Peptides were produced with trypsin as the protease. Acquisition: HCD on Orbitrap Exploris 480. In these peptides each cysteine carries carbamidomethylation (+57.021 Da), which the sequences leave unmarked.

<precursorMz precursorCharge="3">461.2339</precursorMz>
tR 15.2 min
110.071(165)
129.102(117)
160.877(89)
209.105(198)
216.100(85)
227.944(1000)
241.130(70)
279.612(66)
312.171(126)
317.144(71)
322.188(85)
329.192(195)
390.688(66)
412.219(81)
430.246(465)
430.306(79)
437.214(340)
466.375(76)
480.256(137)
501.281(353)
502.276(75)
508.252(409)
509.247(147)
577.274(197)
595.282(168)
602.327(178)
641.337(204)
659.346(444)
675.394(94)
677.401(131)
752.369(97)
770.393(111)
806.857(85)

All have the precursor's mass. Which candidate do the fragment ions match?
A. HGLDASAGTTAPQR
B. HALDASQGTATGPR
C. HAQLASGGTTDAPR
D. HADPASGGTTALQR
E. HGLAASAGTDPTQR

Candidate B, HALDASQGTATGPR. Matched b and y ions per candidate: 1 for A, 11 for B, 1 for C, 1 for D and 1 for E.

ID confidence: almost certain, 99%
What each peak is:
| m/z | ion |
|---|---|
| 329.192 | y3 |
| 430.246 | y4 |
| 501.281 | y5 |
| 602.327 | y6 |
| 659.346 | y7 |
| 209.105 | b2 |
| 322.188 | b3 |
| 437.214 | b4 |
| 508.252 | b5 |
| 595.282 | b6 |
| 390.688 | b8++ |
| 312.171 | y3-NH3 |
| 641.337 | y7-H2O |
| 770.393 | y8-NH3 |
| 577.274 | b6-H2O |
| 480.256 | a5 |
| 216.100 | int(SQ) |
| 110.071 | immonium H |